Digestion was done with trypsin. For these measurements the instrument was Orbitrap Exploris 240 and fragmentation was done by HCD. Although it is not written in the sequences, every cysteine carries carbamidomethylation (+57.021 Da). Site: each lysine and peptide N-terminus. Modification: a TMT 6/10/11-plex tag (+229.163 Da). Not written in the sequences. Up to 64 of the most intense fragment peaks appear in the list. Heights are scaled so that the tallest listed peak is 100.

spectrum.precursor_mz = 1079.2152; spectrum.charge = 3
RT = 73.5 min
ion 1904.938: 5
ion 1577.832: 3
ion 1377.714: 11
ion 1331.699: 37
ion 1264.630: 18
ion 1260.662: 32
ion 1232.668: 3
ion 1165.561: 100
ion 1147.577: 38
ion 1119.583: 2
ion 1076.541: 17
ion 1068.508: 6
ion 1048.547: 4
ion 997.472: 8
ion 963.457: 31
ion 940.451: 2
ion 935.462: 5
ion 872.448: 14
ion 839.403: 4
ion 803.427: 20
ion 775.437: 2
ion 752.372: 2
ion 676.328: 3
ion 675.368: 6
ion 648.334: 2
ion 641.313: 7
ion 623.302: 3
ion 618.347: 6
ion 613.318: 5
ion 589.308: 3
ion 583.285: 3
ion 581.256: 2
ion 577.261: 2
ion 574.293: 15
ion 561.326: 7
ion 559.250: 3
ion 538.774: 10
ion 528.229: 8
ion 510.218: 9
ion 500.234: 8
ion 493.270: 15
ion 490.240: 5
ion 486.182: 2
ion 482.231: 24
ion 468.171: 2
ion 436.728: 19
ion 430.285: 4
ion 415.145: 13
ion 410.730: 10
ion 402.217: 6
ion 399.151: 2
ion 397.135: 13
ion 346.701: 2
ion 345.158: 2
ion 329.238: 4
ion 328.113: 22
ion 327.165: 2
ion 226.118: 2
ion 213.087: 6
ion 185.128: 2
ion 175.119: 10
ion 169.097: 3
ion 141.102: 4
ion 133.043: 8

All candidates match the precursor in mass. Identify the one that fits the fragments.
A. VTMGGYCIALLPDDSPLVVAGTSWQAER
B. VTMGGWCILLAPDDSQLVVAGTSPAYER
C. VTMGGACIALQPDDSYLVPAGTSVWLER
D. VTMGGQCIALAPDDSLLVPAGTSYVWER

D fits best.

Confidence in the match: very high, 99%
Peaks accounted for:
133.043 imm. C(cam)
141.102 int AP-CO
169.097 int AP
175.119 y(1)
185.128 int IA
213.087 int PD
226.118 int PAG
327.165 int PAGT
328.113 int PDD
329.238 b(1)
345.158 int CIA
399.151 int APDD
415.145 int PDDS
430.285 b(2)
490.240 y(3)
528.229 int PDDSL
561.326 b(3)
577.261 int PAGTSY
583.285 y(10)(2+)
589.308 y(4)
618.347 b(4)
641.313 int PDDSLL
675.368 b(5)
752.372 y(5)
775.437 a(6)
803.427 b(6)
839.403 y(6)
935.462 a(7)
940.451 y(7)
963.457 b(7)
997.472 y(8)
1048.547 a(8)
1068.508 y(9)
1076.541 b(8)
1119.583 a(9)
1147.577 b(9)
1165.561 y(10)
1232.668 a(10)
1260.662 b(10)
1264.630 y(11)
1331.699 b(11)
1377.714 y(12)
1577.832 y(14)
1904.938 y(17)